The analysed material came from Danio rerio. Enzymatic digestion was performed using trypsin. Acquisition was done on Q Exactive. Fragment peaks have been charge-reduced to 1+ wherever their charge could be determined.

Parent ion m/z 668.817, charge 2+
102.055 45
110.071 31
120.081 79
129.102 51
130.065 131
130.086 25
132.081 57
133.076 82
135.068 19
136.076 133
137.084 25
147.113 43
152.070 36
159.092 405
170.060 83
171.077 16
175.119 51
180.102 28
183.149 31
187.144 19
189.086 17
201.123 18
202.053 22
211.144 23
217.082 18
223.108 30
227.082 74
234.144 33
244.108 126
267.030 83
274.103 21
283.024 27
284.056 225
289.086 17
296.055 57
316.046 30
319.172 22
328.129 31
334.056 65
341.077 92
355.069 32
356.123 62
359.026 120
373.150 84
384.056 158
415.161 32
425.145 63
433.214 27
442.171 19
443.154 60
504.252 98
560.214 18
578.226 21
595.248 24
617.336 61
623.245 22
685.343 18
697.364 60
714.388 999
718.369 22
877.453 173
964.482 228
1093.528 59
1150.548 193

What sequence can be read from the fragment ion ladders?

Precursor (2+) at m/z 668.817: neutral mass 1335.619 Da.

Beginning at water plus a proton (19.018), read the y ions from the C-terminus:
y1 175.119: +156.101 = R
y3 319.172: +144.053 = a mass that would fit G + S
y4 433.214: +114.042 = N
y5 504.252: +71.038 = A
y6 617.336: +113.084 = L/I
y7 714.388: +97.052 = P
y8 877.453: +163.065 = Y
y9 964.482: +87.029 = S
y10 1093.528: +129.046 = E
y11 1150.548: +57.020 = G
Whole peptide (MH+) minus the last y ion: 186.08 = W

b series, N-terminal residue first, counted from a proton (1.007):
b2 244.108: +243.101 = a mass that would fit D + Q, or E + N, or G + W
b3 373.150: +129.042 = E
b5 623.245: +250.095 = a mass that would fit S + Y

The steps fix WGESYPLAN[gap 144.053]R, where a mass stands for residues that they leave open. Any L could be I.

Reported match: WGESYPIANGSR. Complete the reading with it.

The gap of 144.053 is GS, calculated 144.053.
Its calculated mass is 1335.621 Da, and the precursor gives 1335.619.

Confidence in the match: very strong
Peak identities: y1 = 175.12 | y3 = 319.17 | y4 = 433.21 | y5 = 504.25 | y6 = 617.34 | y7 = 714.39 | y8 = 877.45 | y9 = 964.48 | y10 = 1093.53 | y11 = 1150.55 | b2 = 244.11 | b3 = 373.15 | b5 = 623.25 | y7-NH3 = 697.36 | b4-H2O = 442.17 | a5 = 595.25 | int PI-CO = 183.15 | int ES-CO = 189.09 | int PI = 211.14 | int ES = 217.08 | int GES = 274.10 | E immonium = 102.06 | Y immonium = 136.08 | W immonium = 159.09